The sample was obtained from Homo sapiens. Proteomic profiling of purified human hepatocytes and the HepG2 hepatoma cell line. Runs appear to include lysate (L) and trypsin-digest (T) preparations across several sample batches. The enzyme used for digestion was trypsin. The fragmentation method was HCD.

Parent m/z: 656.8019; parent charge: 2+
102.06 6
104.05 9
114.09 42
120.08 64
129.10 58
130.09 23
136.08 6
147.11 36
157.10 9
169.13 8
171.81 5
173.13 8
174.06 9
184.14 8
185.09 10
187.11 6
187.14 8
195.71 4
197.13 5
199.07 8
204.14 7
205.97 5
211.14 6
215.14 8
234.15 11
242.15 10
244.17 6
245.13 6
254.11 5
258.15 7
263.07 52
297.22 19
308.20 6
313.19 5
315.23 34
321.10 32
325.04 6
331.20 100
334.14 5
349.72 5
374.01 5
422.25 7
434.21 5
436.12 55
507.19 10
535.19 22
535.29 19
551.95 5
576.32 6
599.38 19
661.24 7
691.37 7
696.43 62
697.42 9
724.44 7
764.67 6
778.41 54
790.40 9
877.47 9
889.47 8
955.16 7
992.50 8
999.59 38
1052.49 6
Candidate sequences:
- [+42.0106]-MM[+15.9949]DVSGVGFPSK, very likely, 85%
- [+42.0106]-M[+15.9949]MDVSGVGFPSK, long shot, 10%
Elemental formula: C56H89N13O19S2
Error: +4.1 ppm
Bond coverage: 9 of 11
Organism: Homo sapiens
Precursor neutral mass: 1311.589 Da
Fragment assignments for the leading candidate:
- 147.11: y1 +K
- 234.15: y2 +S
- 331.20: y3 +P
- 535.29: y5 +GF
- 691.37: y7 +GV
- 778.41: y8 +S
- 877.47: y9 +V
- 992.50: y10 +D
- 174.06: b1 +[+42.0106]-M
- 321.10: b2 +M[+15.9949]
- 436.12: b3 +D
- 535.19: b4 +V
- 129.10: y1-18
- 130.09: y1-17
- 313.19: y3-18
- 661.24: b6-18
- 507.19: a4
- 157.10: int(GV)
- 185.09: int(PS)
- 187.11: int(VS)
- 245.13: int(FP)
- 263.07: int(M[+15.9949]D)
- 104.05: Imm-M
- 120.08: Imm-F